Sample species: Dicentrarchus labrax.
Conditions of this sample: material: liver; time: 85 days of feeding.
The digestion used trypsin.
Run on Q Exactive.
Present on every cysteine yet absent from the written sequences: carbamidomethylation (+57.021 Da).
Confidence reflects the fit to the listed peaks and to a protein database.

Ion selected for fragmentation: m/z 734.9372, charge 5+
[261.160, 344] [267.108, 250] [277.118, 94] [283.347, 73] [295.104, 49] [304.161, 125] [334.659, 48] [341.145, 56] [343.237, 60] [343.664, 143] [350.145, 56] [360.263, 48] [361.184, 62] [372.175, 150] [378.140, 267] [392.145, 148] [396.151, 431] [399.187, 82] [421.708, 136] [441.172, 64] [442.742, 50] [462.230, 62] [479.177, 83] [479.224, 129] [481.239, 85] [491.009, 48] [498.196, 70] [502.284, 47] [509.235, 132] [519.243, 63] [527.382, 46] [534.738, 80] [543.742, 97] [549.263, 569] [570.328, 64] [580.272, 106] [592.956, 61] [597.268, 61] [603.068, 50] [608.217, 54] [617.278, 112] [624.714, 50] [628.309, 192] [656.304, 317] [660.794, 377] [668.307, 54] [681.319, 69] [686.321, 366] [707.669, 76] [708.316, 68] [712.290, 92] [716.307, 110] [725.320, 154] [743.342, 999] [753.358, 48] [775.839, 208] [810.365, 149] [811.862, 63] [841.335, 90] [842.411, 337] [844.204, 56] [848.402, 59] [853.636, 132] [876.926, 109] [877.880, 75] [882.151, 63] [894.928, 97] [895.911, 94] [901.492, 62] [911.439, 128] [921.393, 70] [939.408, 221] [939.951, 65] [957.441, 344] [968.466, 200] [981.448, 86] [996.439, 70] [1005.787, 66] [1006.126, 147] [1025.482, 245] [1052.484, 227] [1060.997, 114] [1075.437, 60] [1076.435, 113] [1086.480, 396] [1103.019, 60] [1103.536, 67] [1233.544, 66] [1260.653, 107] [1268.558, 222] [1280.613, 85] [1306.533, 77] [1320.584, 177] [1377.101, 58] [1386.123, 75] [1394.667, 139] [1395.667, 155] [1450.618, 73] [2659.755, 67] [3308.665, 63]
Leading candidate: FLEEHPGGEEVLREQAGGNATESFEDVGHSTDAR, probability 99%
Theoretical neutral mass: 3669.6568 Da; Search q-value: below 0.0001; Protein: Cytochrome b5 (cyb5a, A0A8C4NQ54); Location: 42-75; Measured neutral mass: 3669.650 Da; Residues the ladder does not order: F1-L2, G7-E9, E10-A16, D32-R34
Assignments: 361.184 is y3, 462.230 is y4, 549.263 is y5, 686.321 is y6, 343.664 is y6^2, 743.342 is y7, 372.175 is y7^2, 842.411 is y8, 421.708 is y8^2, 957.441 is y9, 479.224 is y9^2, 1086.480 is y10, 543.742 is y10^2, 1233.544 is y11, 617.278 is y11^2, 1320.584 is y12, 660.794 is y12^2, 725.320 is y13^2, 775.839 is y14^2, 1005.787 is y29^3, 261.160 is b2, 519.243 is b4, 656.304 is b5, 753.358 is b6, 996.439 is b9, 911.439 is b16^2, 939.951 is b17^2, 968.466 is b18^2, 1025.482 is b19^2, 1060.997 is b20^2, 707.669 is b20^3, 668.307 is y6-H2O, 334.659 is y6-H2O^2, 534.738 is y10-H2O^2, 716.307 is y13-H2O^2, 1052.484 is b20-NH3^2, 1103.019 is b21-NH3^2, 628.309 is a5, 267.108 is int(EH), 277.118 is int(FE), 341.145 is int(PGGE), 378.140 is int(EEH-H2O), 392.145 is int(FED), 396.151 is int(EEH), 441.172 is int(HSTD), 479.177 is int(SFED), 509.235 is int(LEEH), 1006.126 is y29^3 13C